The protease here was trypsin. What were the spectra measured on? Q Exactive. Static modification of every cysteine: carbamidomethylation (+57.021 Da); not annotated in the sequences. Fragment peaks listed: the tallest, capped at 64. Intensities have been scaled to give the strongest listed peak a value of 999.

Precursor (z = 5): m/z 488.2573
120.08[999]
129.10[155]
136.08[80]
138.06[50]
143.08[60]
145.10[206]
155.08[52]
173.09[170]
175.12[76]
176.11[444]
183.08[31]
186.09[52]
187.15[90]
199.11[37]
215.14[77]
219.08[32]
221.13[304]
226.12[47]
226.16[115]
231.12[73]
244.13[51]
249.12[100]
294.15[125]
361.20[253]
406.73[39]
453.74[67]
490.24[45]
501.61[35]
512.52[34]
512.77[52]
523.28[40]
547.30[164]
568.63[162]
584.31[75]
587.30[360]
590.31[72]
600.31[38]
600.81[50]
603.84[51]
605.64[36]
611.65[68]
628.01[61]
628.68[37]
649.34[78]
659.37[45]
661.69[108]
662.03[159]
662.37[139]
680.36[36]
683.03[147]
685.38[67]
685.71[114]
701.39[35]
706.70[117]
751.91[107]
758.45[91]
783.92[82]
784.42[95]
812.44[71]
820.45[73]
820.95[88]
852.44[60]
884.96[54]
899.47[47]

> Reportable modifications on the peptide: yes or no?
Yes, this peptide carries oxidation on M10.

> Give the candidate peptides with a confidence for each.
FTAATLEHGM[Oxidation]RPPISPKPEWR (prob. 99%)

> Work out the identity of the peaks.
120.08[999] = imm(F)
129.10[155] = ?
136.08[80] = ?
138.06[50] = ?
143.08[60] = int. AA
145.10[206] = int. TA-CO
155.08[52] = int. TA-H2O
173.09[170] = int. TA
175.12[76] = y1
176.11[444] = ?
183.08[31] = ?
186.09[52] = ?
187.15[90] = int. TL-CO
199.11[37] = ?
215.14[77] = int. TL
219.08[32] = ?
221.13[304] = a2
226.12[47] = int. TAA-H2O
226.16[115] = int. PK
231.12[73] = b2-H2O
244.13[51] = int. TAA
249.12[100] = b2
294.15[125] = y4^2
361.20[253] = y2
406.73[39] = y6^2
453.74[67] = ?
490.24[45] = y3
501.61[35] = ?
512.52[34] = ?
512.77[52] = ?
523.28[40] = ?
547.30[164] = ?
568.63[162] = y14^3
584.31[75] = ?
587.30[360] = y4
590.31[72] = ?
600.31[38] = ?
600.81[50] = ?
603.84[51] = y10^2
605.64[36] = ?
611.65[68] = y15^3
628.01[61] = ?
628.68[37] = ?
649.34[78] = y16^3
659.37[45] = ?
661.69[108] = ?
662.03[159] = ?
662.37[139] = ?
680.36[36] = ?
683.03[147] = y17^3
685.38[67] = ?
685.71[114] = ?
701.39[35] = ?
706.70[117] = y18^3
751.91[107] = y13-CH4SO^2
758.45[91] = ?
783.92[82] = y13^2
784.42[95] = ?
812.44[71] = y6
820.45[73] = y14-CH4SO^2
820.95[88] = y14-CH4SO^2 iso1
852.44[60] = y14^2
884.96[54] = ?
899.47[47] = y7

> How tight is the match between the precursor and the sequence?
The m/z should be 488.2547 in theory, so the error is +5.3 ppm.

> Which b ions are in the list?
b2.